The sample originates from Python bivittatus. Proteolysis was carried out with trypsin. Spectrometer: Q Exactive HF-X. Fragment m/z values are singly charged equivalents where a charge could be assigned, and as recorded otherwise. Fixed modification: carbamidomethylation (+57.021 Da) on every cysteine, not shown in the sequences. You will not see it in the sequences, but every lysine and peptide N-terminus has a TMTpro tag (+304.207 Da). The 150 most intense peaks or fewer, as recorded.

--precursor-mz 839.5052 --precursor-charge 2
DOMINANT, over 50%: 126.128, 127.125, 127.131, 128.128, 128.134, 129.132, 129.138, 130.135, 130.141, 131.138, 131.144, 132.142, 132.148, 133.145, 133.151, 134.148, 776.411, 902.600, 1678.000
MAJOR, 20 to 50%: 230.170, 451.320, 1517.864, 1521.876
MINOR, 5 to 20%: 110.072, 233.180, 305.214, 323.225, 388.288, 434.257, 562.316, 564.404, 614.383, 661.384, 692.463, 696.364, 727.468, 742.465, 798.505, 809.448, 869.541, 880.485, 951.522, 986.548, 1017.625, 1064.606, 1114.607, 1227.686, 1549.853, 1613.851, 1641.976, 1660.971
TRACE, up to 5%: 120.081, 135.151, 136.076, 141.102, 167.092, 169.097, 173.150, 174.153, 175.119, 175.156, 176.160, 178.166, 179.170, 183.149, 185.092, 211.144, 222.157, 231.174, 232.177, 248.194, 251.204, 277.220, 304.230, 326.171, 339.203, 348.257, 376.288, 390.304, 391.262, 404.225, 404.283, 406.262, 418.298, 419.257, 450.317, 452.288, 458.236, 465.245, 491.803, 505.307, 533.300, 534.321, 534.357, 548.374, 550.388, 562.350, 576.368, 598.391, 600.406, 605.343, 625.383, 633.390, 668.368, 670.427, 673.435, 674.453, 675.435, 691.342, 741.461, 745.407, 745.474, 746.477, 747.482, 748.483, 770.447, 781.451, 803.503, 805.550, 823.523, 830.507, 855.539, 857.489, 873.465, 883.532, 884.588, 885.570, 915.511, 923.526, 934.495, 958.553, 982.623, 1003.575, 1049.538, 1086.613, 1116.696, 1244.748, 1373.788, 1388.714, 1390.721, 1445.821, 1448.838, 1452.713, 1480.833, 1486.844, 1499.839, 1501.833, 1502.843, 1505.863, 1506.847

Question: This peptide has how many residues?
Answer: A total of 9 residues.

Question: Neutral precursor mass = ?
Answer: The value is 1676.996 Da, the product of (m/z − 1.00728) and 2.

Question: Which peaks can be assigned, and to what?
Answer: [(451.320, "y(1)"), (564.404, "y(2)"), (692.463, "y(3)"), (805.550, "y(4)"), (902.600, "y(5)"), (1017.625, "y(6)"), (1116.696, "y(7)"), (1244.748, "y(8)"), (434.257, "b(1)"), (562.316, "b(2)"), (661.384, "b(3)"), (776.411, "b(4)"), (873.465, "b(5)"), (986.548, "b(6)"), (1114.607, "b(7)"), (1227.686, "b(8)"), (674.453, "y(3)-H2O"), (675.435, "y(3)-NH3"), (885.570, "y(5)-NH3"), (406.262, "a(1)"), (534.321, "a(2)"), (633.390, "a(3)"), (958.553, "a(6)"), (1086.613, "a(7)"), (830.507, "precursor-H2O++"), (1678.000, "precursor"), (326.171, "int. DPL"), (339.203, "int. PLQ"), (452.288, "int. PLQL"), (305.214, "tag ion"), (126.128, "reporter ion"), (127.125, "reporter ion"), (127.131, "reporter ion"), (128.128, "reporter ion"), (128.134, "reporter ion"), (129.132, "reporter ion"), (129.138, "reporter ion"), (130.135, "reporter ion"), (130.141, "reporter ion"), (131.138, "reporter ion"), (131.144, "reporter ion"), (132.142, "reporter ion"), (132.148, "reporter ion"), (133.145, "reporter ion"), (133.151, "reporter ion"), (134.148, "reporter ion"), (135.151, "reporter ion")]

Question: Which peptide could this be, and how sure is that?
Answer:
- EQVDPLQLK [99%]

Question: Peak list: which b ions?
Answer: b1, b2, b3, b4, b5, b6, b7 and b8.

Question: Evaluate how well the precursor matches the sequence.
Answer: The error is 0.0 ppm, given a calculated m/z of 839.5052.

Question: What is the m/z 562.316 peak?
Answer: The ion b(2) accounts for m/z 562.316: the first 2 residues (EQ), charge 1+.

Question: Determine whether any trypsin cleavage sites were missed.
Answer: There are none.